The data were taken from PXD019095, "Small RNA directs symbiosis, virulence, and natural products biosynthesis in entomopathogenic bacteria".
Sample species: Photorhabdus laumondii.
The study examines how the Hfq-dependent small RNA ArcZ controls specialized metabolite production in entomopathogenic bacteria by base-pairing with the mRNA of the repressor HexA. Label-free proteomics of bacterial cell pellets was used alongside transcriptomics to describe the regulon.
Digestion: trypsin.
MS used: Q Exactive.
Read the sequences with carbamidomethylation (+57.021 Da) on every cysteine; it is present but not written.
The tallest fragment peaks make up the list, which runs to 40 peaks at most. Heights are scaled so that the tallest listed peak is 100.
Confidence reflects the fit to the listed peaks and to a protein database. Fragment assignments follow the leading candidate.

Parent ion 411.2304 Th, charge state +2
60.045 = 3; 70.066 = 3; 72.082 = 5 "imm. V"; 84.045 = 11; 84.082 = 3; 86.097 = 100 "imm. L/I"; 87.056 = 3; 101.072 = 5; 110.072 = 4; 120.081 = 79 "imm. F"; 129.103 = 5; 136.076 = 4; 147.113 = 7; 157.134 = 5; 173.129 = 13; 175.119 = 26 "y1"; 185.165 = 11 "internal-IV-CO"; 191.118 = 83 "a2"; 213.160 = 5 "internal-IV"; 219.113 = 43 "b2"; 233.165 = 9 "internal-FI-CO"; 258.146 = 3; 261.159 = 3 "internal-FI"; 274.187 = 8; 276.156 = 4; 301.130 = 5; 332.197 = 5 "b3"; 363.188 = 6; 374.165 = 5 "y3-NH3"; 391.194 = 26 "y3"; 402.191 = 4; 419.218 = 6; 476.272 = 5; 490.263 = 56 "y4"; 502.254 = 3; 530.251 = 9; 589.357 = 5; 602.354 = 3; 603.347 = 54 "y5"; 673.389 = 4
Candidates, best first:
1. AFIVTDR	confident, 99%
Calculated mass: 820.4443 Da
Precursor error: +2.4 ppm
Matched intensity: 79%
Bonds covered: 4 of 6
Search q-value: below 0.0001
Protein's organism: Photorhabdus laumondii
Neutral mass: 820.446 Da